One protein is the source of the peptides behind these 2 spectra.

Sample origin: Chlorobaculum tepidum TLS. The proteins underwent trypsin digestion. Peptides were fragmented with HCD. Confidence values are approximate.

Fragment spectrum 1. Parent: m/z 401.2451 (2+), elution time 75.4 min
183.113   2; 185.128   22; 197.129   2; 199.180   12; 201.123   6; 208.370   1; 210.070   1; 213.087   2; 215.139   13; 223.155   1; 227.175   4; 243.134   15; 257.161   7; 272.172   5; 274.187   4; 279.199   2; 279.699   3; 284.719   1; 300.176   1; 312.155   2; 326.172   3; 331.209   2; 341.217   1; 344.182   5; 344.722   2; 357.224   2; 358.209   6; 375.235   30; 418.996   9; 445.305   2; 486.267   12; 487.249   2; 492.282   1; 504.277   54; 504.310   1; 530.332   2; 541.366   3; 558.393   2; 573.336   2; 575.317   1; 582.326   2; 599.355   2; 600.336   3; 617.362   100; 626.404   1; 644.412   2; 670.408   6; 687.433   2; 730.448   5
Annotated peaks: 617.362 y5; 504.277 y4; 375.235 y3; 185.128 b2; 243.134 internal LE; 215.139 internal LE-CO; 199.180 internal LL-CO; 486.267 y4-H2O; 257.161 y2-NH3; 201.123 internal TV; 358.209 y3-NH3; 344.182 internal LET; 730.448 y6; 274.187 y2; 227.175 internal LL; 600.336 y5-NH3; 326.172 internal LET-H2O; 357.224 y3-H2O; 183.113 internal TV-H2O; 487.249 y4-NH3; 599.355 y5-H2O; 300.176 y5-H2O^2+
Top hit: ALLETVR
Probability correct: 0.99
Alternatives: none in contention

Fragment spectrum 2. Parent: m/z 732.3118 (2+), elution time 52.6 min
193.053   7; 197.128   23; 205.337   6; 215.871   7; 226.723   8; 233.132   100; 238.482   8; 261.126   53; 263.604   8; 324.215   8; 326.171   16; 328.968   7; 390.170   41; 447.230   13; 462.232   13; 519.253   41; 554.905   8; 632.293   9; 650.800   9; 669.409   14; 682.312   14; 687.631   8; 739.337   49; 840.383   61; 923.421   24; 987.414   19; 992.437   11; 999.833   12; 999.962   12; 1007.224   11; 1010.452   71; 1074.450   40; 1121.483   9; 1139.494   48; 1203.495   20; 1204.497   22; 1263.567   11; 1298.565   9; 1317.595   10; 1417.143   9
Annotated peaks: 233.132 a2; 1010.452 y10-CH4SO; 840.383 y8; 261.126 b2; 739.337 y7; 1139.494 y11-CH4SO; 390.170 b3; 519.253 y5; 1074.450 y10; 923.421 y9-CH4SO; 197.128 b2-CH4SO; 1204.497 y11 M+1; 1203.495 y11; 987.414 y9; 326.171 b3-CH4SO; 682.312 y6; 462.232 y4; 1298.565 y12-H2O
Top hit: M(+15.99)LESM(+15.99)TGYGSAER
Probability correct: 0.99
Alternatives: none in contention

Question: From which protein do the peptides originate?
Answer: YicC family protein (CT0246, Q8KFS6).

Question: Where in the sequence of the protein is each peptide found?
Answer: MLESMTGYGSAER (1-13), ALLETVR (90-96).

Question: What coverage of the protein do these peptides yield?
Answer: The coverage comes to 20 of 295 residues, or 7%.